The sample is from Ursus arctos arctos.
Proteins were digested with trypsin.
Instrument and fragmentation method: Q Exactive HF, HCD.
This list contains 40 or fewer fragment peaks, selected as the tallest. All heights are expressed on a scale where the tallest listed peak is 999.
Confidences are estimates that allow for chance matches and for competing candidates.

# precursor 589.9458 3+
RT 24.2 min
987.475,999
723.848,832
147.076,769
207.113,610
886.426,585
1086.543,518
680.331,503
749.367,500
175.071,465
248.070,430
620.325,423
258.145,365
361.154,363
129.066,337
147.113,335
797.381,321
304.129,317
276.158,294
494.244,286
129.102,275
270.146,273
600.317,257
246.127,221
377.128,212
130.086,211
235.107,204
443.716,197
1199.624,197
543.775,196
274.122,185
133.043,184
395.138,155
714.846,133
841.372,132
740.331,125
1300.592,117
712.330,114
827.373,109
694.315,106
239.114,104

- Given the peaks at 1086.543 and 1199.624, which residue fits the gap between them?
  Delta = 113.081; match: leucine or isoleucine (L/I) (residue mass 113.084).

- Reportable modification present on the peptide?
  Yes, the peptide is modified: carbamidomethylation on C5.

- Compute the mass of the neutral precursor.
  1766.816 Da = 3 × (m/z − 1.00728).

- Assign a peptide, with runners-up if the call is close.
  - SSFSC[Carbamidomethyl]LVTHEGSTVEK, 99%

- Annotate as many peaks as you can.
  y1 147.113, y2 276.158, y6 620.325, y7 749.367, y8 886.426, y8²⁺ 443.716, y9 987.475, y9²⁺ 494.244, y10 1086.543, y10²⁺ 543.775, y11 1199.624, y11²⁺ 600.317, y12²⁺ 680.331, y13²⁺ 723.848, y14²⁺ 797.381, b2 175.071, y1-H2O 129.102, y1-NH3 130.086, y2-H2O 258.145, y13-H2O²⁺ 714.846, b3-H2O 304.129, a2 147.076, int(SF-CO) 207.113, int(SF) 235.107, int(TH) 239.114, int(C[Carbamidomethyl]L-CO) 246.127, int(SC[Carbamidomethyl]) 248.070, int(C[Carbamidomethyl]L) 274.122, int(SC[Carbamidomethyl]L) 361.154, int(FSC[Carbamidomethyl]-H2O) 377.128, int(FSC[Carbamidomethyl]) 395.138, immonium C(cam) 133.043

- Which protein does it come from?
  Ig-like domain-containing protein (A0A452QA21, Ursus americanus), residues 92 to 107; the same sequence is also encoded elsewhere (other genes: 7).

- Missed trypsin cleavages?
  None were missed.